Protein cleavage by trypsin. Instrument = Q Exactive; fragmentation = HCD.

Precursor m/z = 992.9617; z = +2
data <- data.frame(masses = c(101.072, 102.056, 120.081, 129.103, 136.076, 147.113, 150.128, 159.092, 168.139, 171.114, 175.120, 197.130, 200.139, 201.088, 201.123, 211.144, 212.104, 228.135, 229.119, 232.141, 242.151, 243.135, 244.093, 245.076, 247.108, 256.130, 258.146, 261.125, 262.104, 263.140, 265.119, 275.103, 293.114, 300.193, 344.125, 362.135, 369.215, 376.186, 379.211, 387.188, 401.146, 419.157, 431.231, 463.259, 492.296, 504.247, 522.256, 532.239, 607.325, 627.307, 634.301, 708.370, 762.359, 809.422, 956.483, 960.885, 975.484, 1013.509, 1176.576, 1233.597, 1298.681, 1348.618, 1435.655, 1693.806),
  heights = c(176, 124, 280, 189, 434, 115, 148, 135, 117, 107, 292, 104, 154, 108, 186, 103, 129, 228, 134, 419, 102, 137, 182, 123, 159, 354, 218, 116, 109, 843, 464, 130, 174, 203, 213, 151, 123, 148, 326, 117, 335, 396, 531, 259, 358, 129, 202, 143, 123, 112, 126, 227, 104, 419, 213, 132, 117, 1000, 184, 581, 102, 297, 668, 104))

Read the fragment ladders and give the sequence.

For the precursor at m/z 992.9617 in charge state 2+, the neutral mass is 1983.909 Da.

For the y series, read from the C-terminus and start from water plus a proton (19.018):
y1 175.120: +156.102 = R
y2 232.141: +57.021 = G
y3 379.211: +147.070 = F
y4 492.296: +113.085 = L/I
y5 607.325: +115.029 = D
y6 708.370: +101.045 = T
y7 809.422: +101.052 = T
y8 956.483: +147.061 = F
y9 1013.509: +57.026 = G
y10 1176.576: +163.067 = Y
y11 1233.597: +57.021 = G
y12 1348.618: +115.021 = D
y13 1435.655: +87.037 = S
How far from the last y ion to MH+? 549.26 = an unread stretch

That gives [549.26 Da]SDGYGFTTDLFGR; these steps do not settle the rest. Leu and Ile weigh the same, so both are written L.

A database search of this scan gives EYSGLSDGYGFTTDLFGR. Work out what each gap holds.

549.26: EYSGL, 549.243 by calculation
Its calculated mass is 1983.885 Da, and the precursor gives 1983.909.

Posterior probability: 99%
Peak assignments:
1013.509 → y9
1435.655 → y13
1233.597 → y11
265.119 → a2
136.076 → Y immonium
232.141 → y2
809.422 → y7
419.157 → b4-H2O
492.296 → y4
379.211 → y3
1348.618 → y12
175.120 → y1
120.081 → F immonium
708.370 → y6
258.146 → internal-SGL
956.483 → y8
201.123 → internal-LS
1176.576 → y10
293.114 → b2
362.135 → b3-H2O
376.186 → internal-DLF
532.239 → b5-H2O
229.119 → internal-DL
275.103 → b2-H2O
102.056 → a1
607.325 → y5
171.114 → internal-GL